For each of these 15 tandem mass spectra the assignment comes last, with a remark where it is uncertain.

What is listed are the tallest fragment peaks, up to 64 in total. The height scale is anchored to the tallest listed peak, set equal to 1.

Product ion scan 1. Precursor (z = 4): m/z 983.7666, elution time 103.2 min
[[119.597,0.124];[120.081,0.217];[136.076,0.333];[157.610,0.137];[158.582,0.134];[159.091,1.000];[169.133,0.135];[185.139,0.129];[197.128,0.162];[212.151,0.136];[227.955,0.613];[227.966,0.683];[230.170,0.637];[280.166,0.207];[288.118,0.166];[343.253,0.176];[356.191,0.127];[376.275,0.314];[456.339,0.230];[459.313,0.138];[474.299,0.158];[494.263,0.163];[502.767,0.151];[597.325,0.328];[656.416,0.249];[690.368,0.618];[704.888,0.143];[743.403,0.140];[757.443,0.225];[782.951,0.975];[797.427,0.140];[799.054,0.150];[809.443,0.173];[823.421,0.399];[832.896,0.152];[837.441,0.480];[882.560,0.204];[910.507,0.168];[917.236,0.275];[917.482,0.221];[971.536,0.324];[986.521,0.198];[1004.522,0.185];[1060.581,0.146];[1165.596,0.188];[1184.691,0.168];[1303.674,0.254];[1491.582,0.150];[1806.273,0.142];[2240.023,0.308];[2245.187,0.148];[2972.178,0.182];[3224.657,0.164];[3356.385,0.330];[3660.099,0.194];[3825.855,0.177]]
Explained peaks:
| m/z | ion |
|---|---|
| 136.076 | imm(Y) |
| 159.091 | imm(W) |
| 230.170 | tag ion |
| 343.253 | b1 |
| 376.275 | y1 |
| 456.339 | b2 |
| 656.416 | b4 |
| 782.951 | y9++ |
| 797.427 | y4 |
| 910.507 | y5 |
| 986.521 | b7-H2O |
| 1004.522 | b7 |
| 1303.674 | b10 |
Sequence: [TMT6plex]-LLAEC[Carbamidomethyl]STLGEWLYEDLEDPK[TMT6plex]AEIYEEK[TMT6plex] at M+1, very likely, 90%
Formula: C169[13C]12H279N34[15N]3O57S
Monoisotopic mass: 3930.0105 Da
Explained intensity: 33%

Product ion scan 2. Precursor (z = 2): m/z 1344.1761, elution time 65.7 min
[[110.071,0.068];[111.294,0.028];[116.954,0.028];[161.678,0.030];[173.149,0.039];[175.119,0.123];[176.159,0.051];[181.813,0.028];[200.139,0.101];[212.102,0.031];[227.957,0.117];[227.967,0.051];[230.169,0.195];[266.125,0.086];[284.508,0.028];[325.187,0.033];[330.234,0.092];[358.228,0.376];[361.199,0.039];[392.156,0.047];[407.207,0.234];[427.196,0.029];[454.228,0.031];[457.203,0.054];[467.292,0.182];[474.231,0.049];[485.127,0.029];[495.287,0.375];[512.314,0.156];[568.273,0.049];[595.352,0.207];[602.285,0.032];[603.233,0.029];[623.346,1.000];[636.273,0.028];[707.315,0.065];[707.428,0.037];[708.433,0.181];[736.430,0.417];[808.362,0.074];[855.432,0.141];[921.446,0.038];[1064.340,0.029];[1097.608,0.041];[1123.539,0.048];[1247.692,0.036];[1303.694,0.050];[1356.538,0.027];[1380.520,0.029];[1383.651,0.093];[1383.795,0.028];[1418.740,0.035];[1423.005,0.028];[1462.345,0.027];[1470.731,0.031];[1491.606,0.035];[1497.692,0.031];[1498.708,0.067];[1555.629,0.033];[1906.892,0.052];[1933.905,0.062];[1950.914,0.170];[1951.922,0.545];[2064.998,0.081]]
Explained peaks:
| m/z | ion |
|---|---|
| 110.071 | imm(H) |
| 175.119 | y1 |
| 212.102 | int. NP |
| 230.169 | tag ion |
| 266.125 | int. HQ |
| 325.187 | int. IPGG |
| 330.234 | a1 |
| 358.228 | b1 |
| 407.207 | y3 |
| 454.228 | int. LENP |
| 467.292 | a2 |
| 495.287 | b2 |
| 568.273 | int. PGGLEN |
| 595.352 | a3 |
| 623.346 | b3 |
| 636.273 | y5 |
| 707.315 | y6 |
| 708.433 | a4 |
| 736.430 | b4 |
| 808.362 | y7 |
| 921.446 | y8 |
| 1123.539 | y10 |
| 1303.694 | b10 |
| 1383.651 | y12 |
| 1497.692 | y13 |
| 1498.708 | y13 isotope |
| 1933.905 | y18-NH3 |
| 1950.914 | y18 |
| 1951.922 | y18 isotope |
Sequence: [TMT6plex]-QHQIPGGLENPYTTLTANDMTR at M+1, near certain, 99%
Formula: C112[13C]4H185N32[15N]O38S
Monoisotopic mass: 2685.3384 Da
Explained intensity: 75%

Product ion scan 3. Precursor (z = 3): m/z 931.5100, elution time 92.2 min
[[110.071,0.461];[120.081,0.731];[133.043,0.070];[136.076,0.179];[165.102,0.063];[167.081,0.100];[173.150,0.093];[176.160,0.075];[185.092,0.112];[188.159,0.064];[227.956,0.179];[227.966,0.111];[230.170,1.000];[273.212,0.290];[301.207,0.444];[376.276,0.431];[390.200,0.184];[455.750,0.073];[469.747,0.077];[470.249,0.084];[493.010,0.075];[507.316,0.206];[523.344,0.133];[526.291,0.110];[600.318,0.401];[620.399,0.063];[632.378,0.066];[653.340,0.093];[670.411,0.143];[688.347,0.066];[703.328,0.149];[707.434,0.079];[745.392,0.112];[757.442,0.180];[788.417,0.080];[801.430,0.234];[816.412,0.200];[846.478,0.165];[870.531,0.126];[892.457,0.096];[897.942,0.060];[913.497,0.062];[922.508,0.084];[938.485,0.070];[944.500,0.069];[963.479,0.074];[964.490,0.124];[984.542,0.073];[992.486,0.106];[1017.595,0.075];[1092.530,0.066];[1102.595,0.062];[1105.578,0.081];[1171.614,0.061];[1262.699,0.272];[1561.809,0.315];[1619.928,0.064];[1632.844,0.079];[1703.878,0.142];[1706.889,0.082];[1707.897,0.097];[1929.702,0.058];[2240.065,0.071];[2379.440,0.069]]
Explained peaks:
| m/z | ion |
|---|---|
| 110.071 | imm(H) |
| 136.076 | imm(Y) |
| 230.170 | tag ion |
| 376.276 | y1 |
| 469.747 | b7++ |
| 470.249 | b7++ isotope |
| 526.291 | b8++ |
| 653.340 | b11-H2O++ |
| 688.347 | b5 |
| 801.430 | b6 |
| 938.485 | b7 |
| 1105.578 | b9-NH3 |
Sequence: [TMT6plex]-DGNTALHIASNLGYVTVMESLK[TMT6plex] at M+1, toss-up, 50%

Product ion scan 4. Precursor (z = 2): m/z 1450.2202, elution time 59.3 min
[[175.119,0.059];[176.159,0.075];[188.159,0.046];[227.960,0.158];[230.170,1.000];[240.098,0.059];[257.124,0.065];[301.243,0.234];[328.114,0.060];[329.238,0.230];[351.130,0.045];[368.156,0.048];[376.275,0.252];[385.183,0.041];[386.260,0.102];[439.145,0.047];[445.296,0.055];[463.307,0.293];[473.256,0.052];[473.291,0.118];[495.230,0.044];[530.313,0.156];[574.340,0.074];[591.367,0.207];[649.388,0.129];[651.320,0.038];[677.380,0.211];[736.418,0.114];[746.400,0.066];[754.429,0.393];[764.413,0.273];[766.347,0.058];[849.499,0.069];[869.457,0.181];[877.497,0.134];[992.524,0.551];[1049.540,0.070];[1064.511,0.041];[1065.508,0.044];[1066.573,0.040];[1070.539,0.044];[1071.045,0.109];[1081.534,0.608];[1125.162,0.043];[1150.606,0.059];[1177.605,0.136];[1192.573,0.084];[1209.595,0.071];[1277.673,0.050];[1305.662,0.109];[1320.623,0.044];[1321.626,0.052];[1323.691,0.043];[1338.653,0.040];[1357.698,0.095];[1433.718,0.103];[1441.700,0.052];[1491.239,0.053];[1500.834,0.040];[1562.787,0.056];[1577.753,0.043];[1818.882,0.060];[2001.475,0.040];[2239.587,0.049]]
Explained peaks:
| m/z | ion |
|---|---|
| 230.170 | tag ion |
| 257.124 | int. QQ |
| 301.243 | a1 |
| 328.114 | int. PDD |
| 329.238 | b1 |
| 376.275 | y1 |
| 385.183 | int. QQQ |
| 386.260 | b2 |
| 445.296 | a3 |
| 463.307 | y2 |
| 473.291 | b3 |
| 530.313 | b4 |
| 574.340 | y3-NH3 |
| 591.367 | y3 |
| 649.388 | a5 |
| 677.380 | b5 |
| 736.418 | y4-H2O |
| 746.400 | b6-H2O |
| 754.429 | y4 |
| 764.413 | b6 |
| 849.499 | a7 |
| 869.457 | y5 |
| 877.497 | b7 |
| 992.524 | b8 |
| 1049.540 | b9 |
| 1064.511 | y7-NH3 |
| 1065.508 | y7-NH3 isotope |
| 1081.534 | y7 |
| 1177.605 | b10 |
| 1192.573 | y8-NH3 |
| 1209.595 | y8 |
| 1277.673 | a11 |
| 1305.662 | b11 |
| 1320.623 | y9-NH3 |
| 1321.626 | y9-NH3 isotope |
| 1433.718 | b12 |
Sequence: [TMT6plex]-VGSGFSIDGQQQQQQPDDYQSK[TMT6plex] at M+1, very likely, 85%; or [TMT6plex]-VGSGFSIDGQQQQ[Deamidated]QQPDDYQSK[TMT6plex], long shot, 5%
The extra dalton could be deamidation or an isotope peak.
Formula: C118[13C]8H194N32[15N]2O44
Monoisotopic mass: 2897.4197 Da
Explained intensity: 80%

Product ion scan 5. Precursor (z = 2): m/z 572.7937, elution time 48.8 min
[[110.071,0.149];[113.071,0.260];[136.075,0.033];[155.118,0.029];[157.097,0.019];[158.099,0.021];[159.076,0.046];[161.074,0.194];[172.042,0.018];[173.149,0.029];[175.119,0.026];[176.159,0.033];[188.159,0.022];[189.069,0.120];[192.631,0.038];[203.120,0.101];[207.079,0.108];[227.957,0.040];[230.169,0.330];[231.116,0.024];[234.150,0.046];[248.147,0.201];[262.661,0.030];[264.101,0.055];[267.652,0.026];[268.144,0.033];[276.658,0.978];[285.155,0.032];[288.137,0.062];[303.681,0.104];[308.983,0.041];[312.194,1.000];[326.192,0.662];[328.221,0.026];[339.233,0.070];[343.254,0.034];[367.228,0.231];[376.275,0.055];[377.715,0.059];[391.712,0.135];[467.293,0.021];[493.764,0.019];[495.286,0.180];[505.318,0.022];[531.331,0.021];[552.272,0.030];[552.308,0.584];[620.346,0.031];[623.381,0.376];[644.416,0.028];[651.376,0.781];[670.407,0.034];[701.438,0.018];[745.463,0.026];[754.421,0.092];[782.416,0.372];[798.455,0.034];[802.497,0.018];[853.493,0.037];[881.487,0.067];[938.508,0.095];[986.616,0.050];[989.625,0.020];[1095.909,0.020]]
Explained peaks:
| m/z | ion |
|---|---|
| 110.071 | imm(H) |
| 157.097 | int. GV |
| 189.069 | y2-H2O |
| 203.120 | int. VM-CO |
| 207.079 | y2 |
| 230.169 | tag ion |
| 231.116 | int. VM |
| 264.101 | y3 |
| 285.155 | int. QGV |
| 288.137 | int. GVM |
| 326.192 | b4++ |
| 339.233 | a1 |
| 367.228 | b1 |
| 391.712 | b5++ |
| 467.293 | a2 |
| 495.286 | b2 |
| 552.308 | b3 |
| 623.381 | a4 |
| 651.376 | b4 |
| 754.421 | a5 |
| 782.416 | b5 |
| 853.493 | a6 |
| 881.487 | b6 |
| 938.508 | b7 |
Sequence: [TMT6plex]-HQGVMVGMG, near certain, 99%
Formula: C45[13C]4H82N13[15N]O13S2
Monoisotopic mass: 1143.5732 Da
Explained intensity: 55%

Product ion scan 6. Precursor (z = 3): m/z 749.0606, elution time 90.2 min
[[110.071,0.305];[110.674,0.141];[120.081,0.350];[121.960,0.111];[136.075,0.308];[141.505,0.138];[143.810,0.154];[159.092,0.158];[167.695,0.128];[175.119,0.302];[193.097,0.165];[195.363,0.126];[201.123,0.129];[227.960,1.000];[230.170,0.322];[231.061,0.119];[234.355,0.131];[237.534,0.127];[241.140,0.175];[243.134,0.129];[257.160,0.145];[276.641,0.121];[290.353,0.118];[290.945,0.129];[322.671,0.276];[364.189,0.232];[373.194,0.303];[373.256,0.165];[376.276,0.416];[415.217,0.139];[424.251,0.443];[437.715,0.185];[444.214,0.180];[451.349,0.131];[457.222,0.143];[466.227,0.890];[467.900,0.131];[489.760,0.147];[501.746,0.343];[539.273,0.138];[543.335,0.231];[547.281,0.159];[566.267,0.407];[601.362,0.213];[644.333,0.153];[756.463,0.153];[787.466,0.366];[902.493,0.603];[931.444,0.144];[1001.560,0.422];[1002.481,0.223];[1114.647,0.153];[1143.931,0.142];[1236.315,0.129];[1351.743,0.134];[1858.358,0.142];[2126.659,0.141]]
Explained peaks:
| m/z | ion |
|---|---|
| 110.071 | imm(H) |
| 136.075 | imm(Y) |
| 175.119 | y1 |
| 230.170 | tag ion |
| 241.140 | b2++ |
| 243.134 | int. EL |
| 257.160 | y2-NH3 |
| 322.671 | b3++ |
| 364.189 | b4-H2O++ |
| 373.194 | b4++ |
| 373.256 | y3 |
| 415.217 | int. LVDS |
| 437.715 | b5++ |
| 457.222 | b6-H2O++ |
| 466.227 | b6++ |
| 501.746 | b7++ |
| 566.267 | b8++ |
| 601.362 | y5 |
| 644.333 | b3 |
| 787.466 | y7 |
| 902.493 | y8 |
| 931.444 | b6 |
| 1001.560 | y9 |
| 1002.481 | b7 |
| 1114.647 | y10 |
Sequence: [TMT6plex]-GH[Carbamidomethyl]YTEGAELVDSVLDVVR, toss-up, 55%

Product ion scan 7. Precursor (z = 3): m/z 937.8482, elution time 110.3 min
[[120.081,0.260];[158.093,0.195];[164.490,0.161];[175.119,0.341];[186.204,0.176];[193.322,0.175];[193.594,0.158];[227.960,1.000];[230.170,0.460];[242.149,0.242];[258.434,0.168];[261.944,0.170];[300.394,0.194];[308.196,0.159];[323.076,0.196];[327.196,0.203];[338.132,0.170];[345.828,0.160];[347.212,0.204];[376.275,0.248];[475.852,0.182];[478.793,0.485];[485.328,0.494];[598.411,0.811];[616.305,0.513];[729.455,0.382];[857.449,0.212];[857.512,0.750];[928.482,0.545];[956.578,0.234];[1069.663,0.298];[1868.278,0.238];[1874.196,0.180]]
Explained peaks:
| m/z | ion |
|---|---|
| 158.093 | y1-NH3 |
| 175.119 | y1 |
| 230.170 | tag ion |
| 242.149 | int. LQ |
| 485.328 | b3 |
| 598.411 | b4 |
| 616.305 | y5 |
| 729.455 | b5 |
| 857.449 | y7 |
| 857.512 | b6 |
| 928.482 | y8 |
| 956.578 | b7 |
| 1069.663 | b8 |
Sequence: [TMT6plex]-AALIMQVLQLSDEQIAQLPSEQR at M+1, very likely, 90%
Formula: C119[13C]4H209N32[15N]O39S
Monoisotopic mass: 2809.5211 Da
Explained intensity: 53%

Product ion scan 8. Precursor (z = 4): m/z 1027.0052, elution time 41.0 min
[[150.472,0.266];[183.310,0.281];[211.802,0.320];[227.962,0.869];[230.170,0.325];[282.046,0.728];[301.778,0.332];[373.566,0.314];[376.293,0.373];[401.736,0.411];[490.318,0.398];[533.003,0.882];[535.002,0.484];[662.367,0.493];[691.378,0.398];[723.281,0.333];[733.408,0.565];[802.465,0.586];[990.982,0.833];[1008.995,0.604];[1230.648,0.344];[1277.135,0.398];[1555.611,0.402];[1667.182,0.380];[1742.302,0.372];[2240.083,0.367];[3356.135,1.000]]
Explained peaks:
| m/z | ion |
|---|---|
| 230.170 | tag ion |
| 401.736 | b5++ |
| 490.318 | y2 |
| 662.367 | y4 |
| 733.408 | y5 |
| 802.465 | b5 |
Sequence: [TMT6plex]-RSDTLPPQQQQTQQQNGGGSGGVVGSSSSSSNAGDNK[TMT6plex] at M+1, toss-up, 40%; or [TMT6plex]-RSDTLPPQQQQTQQQN[Deamidated]GGGSGGVVGSSSSSSNAGDNK[TMT6plex], long shot, 10%
The extra dalton could be deamidation or an isotope peak.

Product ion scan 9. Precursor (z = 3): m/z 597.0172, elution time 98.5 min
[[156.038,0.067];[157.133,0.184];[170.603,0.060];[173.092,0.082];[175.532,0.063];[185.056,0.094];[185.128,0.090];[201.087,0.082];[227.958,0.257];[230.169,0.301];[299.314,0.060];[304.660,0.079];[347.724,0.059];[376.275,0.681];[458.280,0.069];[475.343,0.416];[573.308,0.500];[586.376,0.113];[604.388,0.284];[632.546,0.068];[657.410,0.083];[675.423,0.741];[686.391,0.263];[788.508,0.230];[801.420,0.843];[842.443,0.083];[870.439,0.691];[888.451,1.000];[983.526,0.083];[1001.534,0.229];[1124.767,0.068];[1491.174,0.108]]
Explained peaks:
| m/z | ion |
|---|---|
| 157.133 | int. IA-CO |
| 173.092 | int. AE-CO |
| 185.128 | int. IA |
| 201.087 | int. AE |
| 230.169 | tag ion |
| 376.275 | y1 |
| 458.280 | b2 |
| 475.343 | y2 |
| 573.308 | b3 |
| 586.376 | y3-H2O |
| 604.388 | y3 |
| 657.410 | y4-H2O |
| 675.423 | y4 |
| 686.391 | b4 |
| 788.508 | y5 |
| 801.420 | b5 |
| 870.439 | b6-H2O |
| 888.451 | b6 |
| 983.526 | b7-H2O |
| 1001.534 | b7 |
Sequence: [TMT6plex]-S[Formyl]LDLDSIIAEVK[TMT6plex], very likely, 90%
Formula: C74[13C]8H139N15[15N]2O26
Monoisotopic mass: 1788.0286 Da
Explained intensity: 87%

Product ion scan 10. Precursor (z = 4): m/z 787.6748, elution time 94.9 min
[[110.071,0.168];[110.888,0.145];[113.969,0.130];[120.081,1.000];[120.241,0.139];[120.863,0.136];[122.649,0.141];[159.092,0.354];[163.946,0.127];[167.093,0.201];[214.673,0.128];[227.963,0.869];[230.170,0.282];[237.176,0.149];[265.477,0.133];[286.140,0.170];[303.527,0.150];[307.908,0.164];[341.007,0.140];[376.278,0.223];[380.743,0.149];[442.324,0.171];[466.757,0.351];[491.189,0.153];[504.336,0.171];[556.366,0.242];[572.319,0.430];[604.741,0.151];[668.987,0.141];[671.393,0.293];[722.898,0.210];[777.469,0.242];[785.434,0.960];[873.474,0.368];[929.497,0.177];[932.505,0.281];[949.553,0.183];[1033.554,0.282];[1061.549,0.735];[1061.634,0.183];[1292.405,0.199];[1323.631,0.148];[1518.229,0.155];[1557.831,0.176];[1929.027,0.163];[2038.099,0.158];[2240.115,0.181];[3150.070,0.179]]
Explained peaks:
| m/z | ion |
|---|---|
| 110.071 | imm(H) |
| 120.081 | imm(F) |
| 230.170 | tag ion |
| 286.140 | int. VEG |
| 376.278 | y1 |
| 442.324 | b2 |
| 491.189 | int. NDNF |
| 504.336 | y2 |
| 556.366 | b3 |
| 572.319 | y8++ |
| 671.393 | b4 |
| 722.898 | y11++ |
| 777.469 | y5 |
| 785.434 | b5 |
| 873.474 | y14++ |
| 932.505 | b6 |
| 949.553 | y7 |
| 1033.554 | a7 |
| 1061.549 | b7 |
| 1557.831 | y12-H2O |
Sequence: [TMT6plex]-VINDNFEIVEGLMTTVH[Carbamidomethyl]ATTATQK[TMT6plex], very likely, 90%
Formula: C132[13C]8H229N33[15N]2O44S
Monoisotopic mass: 3146.6687 Da
Explained intensity: 55%

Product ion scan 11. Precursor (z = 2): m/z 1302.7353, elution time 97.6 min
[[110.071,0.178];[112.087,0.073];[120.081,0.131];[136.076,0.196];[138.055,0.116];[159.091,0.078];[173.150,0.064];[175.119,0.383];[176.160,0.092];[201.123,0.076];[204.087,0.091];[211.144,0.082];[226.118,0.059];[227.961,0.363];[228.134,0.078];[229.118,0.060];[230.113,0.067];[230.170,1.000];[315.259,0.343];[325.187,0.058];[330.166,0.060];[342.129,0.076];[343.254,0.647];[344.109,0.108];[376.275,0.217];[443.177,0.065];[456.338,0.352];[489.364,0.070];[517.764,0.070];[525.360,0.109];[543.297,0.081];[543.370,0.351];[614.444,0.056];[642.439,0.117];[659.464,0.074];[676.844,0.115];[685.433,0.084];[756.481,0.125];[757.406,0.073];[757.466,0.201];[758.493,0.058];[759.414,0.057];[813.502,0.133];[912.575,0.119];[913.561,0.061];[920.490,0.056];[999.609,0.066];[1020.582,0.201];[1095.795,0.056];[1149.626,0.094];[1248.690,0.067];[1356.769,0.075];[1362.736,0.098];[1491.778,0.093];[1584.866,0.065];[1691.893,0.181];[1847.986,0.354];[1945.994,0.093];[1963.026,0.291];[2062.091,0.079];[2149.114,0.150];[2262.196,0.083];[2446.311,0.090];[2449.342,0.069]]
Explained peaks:
| m/z | ion |
|---|---|
| 112.087 | imm(R-NH3) |
| 136.076 | imm(Y) |
| 175.119 | y1 |
| 201.123 | int. IS |
| 228.134 | int. VQ |
| 229.118 | int. VE |
| 230.170 | tag ion |
| 315.259 | a1 |
| 330.166 | int. SLE |
| 343.254 | b1 |
| 456.338 | b2 |
| 525.360 | b3-H2O |
| 543.370 | b3 |
| 614.444 | a4 |
| 642.439 | b4 |
| 685.433 | y6 |
| 757.466 | b5 |
| 913.561 | b7 |
| 1020.582 | y9 |
| 1149.626 | y10 |
| 1248.690 | y11 |
| 1356.769 | b11 |
| 1362.736 | y12 |
| 1491.778 | y13 |
| 1584.866 | b13 |
| 1691.893 | y15 |
| 1847.986 | y17 |
| 1945.994 | y18-NH3 |
| 1963.026 | y18 |
| 2062.091 | y19 |
| 2149.114 | y20 |
| 2262.196 | y21 |
Sequence: [TMT6plex]-IISVN[Deamidated]GVSLENVEYATAVQVLR, likely, 80%; or [TMT6plex]-IISVNGVSLENVEYATAVQVLR at M+1, long shot, 5%
The extra dalton could be deamidation or an isotope peak.

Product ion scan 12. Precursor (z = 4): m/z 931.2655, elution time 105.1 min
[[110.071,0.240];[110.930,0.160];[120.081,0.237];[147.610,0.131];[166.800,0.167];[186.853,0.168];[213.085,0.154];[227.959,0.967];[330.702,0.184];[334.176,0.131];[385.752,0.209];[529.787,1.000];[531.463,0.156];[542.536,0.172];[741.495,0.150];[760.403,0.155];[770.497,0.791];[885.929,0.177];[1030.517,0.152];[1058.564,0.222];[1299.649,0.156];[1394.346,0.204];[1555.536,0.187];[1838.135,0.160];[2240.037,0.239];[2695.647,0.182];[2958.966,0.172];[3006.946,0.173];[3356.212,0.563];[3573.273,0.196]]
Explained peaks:
| m/z | ion |
|---|---|
| 385.752 | y5++ |
| 760.403 | b5 |
| 770.497 | y5 |
| 1058.564 | b8 |
Sequence: [TMT6plex]-EATQTLNAVLASLNLPAAVETADGNSGLPPSLK[TMT6plex] at M+1, toss-up, 50%

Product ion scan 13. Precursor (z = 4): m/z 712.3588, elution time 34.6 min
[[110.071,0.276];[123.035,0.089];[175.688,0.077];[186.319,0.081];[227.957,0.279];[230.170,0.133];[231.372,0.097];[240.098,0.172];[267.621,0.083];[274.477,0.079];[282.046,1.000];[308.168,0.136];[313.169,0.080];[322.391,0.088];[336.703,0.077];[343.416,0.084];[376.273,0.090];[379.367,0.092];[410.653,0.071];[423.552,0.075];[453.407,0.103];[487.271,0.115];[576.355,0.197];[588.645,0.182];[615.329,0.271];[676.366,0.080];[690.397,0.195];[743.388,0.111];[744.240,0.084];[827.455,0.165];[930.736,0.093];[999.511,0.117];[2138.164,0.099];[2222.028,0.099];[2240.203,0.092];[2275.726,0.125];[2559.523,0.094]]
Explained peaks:
| m/z | ion |
|---|---|
| 110.071 | imm(H) |
| 230.170 | tag ion |
| 376.273 | y1 |
| 487.271 | b2 |
| 576.355 | y3 |
| 615.329 | b3 |
| 690.397 | y4 |
| 743.388 | b4 |
| 827.455 | y5 |
| 999.511 | b6 |
Sequence: [TMT6plex]-Q[Deamidated]QQQQQQQQQHEELHNAEK[TMT6plex], toss-up, 45%; or [TMT6plex]-QQ[Deamidated]QQQQQQQQHEELHNAEK[TMT6plex], toss-up, 40%
Too few site-determining ions to place the modification firmly.

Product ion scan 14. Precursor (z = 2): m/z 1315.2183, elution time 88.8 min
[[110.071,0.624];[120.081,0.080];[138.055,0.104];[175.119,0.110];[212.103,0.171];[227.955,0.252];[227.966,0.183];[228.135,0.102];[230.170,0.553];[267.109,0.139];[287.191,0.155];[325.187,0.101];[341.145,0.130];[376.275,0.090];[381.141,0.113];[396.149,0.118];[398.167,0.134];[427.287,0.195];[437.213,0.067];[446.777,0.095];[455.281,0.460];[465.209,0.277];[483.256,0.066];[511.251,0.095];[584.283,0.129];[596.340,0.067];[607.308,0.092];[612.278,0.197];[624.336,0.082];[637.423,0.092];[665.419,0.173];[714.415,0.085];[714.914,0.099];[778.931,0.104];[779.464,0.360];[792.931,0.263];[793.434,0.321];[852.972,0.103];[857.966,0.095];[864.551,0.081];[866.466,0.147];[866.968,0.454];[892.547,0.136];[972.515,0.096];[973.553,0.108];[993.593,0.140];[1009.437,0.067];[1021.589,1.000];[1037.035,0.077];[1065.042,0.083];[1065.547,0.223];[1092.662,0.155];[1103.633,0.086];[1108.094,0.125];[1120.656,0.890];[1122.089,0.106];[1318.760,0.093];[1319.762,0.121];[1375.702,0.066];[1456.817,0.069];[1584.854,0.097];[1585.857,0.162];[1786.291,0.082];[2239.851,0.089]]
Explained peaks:
| m/z | ion |
|---|---|
| 110.071 | imm(H) |
| 120.081 | imm(F) |
| 228.135 | int. LN |
| 230.170 | tag ion |
| 267.109 | int. HE |
| 287.191 | b1 |
| 325.187 | int. PLN |
| 427.287 | a3 |
| 455.281 | b3 |
| 465.209 | int. PTHE |
| 612.278 | int. PTHEF |
| 637.423 | a5 |
| 665.419 | b5 |
| 779.464 | b6 |
| 792.931 | b13++ |
| 793.434 | b13++ isotope |
| 857.966 | b14-NH3++ |
| 864.551 | a7 |
| 866.466 | b14++ |
| 892.547 | b7 |
| 972.515 | b16++ |
| 993.593 | a8 |
| 1021.589 | b8 |
| 1037.035 | b17++ |
| 1065.547 | b18++ |
| 1092.662 | a9 |
| 1103.633 | b9-NH3 |
| 1120.656 | b9 |
| 1122.089 | b19++ |
| 1318.760 | b11 |
| 1319.762 | b11 isotope |
| 1584.854 | b13 |
| 1585.857 | b13 isotope |
Sequence: [TMT6plex]-GPAPLNLEVPTHEFPN[Deamidated]EGLLVVG, toss-up, 55%; or [TMT6plex]-GPAPLNLEVPTHEFPNEGLLVVG at M+1, long shot, 35%
The extra dalton could be deamidation or an isotope peak.

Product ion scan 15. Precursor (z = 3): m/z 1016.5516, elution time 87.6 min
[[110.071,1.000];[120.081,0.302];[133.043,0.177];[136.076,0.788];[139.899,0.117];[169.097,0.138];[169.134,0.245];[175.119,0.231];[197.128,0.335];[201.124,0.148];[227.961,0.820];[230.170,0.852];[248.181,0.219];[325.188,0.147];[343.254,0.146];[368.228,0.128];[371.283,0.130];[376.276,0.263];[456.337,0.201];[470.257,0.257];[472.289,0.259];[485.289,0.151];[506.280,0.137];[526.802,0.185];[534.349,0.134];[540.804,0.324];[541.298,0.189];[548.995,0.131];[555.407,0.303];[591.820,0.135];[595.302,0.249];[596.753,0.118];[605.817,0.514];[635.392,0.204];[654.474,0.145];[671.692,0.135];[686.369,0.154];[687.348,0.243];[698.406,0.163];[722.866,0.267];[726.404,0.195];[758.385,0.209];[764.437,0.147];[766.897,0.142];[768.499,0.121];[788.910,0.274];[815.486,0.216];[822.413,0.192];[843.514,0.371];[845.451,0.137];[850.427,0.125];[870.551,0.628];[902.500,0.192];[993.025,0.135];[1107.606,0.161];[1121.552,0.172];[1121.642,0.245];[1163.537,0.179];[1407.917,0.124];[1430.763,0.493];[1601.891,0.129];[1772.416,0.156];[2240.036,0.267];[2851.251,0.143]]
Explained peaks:
| m/z | ion |
|---|---|
| 110.071 | imm(H) |
| 120.081 | imm(F) |
| 136.076 | imm(Y) |
| 230.170 | tag ion |
| 376.276 | y1 |
| 470.257 | b6++ |
| 534.349 | y3 |
| 541.298 | b8++ |
| 605.817 | b9++ |
| 635.392 | y4 |
| 687.348 | b10++ |
| 722.866 | b11++ |
| 758.385 | b12++ |
| 764.437 | y5 |
| 822.413 | b13++ |
| 1121.642 | y8 |
Sequence: [TMT6plex]-VVDH[Carbamidomethyl]TTAAEYAAQLGIPFLETSAK[TMT6plex], likely, 75%

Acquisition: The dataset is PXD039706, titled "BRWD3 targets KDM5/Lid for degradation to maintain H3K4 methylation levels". The sample originates from Drosophila melanogaster. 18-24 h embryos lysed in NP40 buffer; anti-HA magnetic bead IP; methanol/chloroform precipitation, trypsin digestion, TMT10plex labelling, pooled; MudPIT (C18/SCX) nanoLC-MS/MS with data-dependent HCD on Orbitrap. The sample: material: embryos; time: 18-24 h after egg laying; extract: anti-HA immunoprecipitation; mixed conditions: BRWD3-HA IP and Oregon-R control IP, 3 replicates each. Digestion protease: trypsin. Fragment spectra were generated by HCD and measured on Orbitrap Fusion.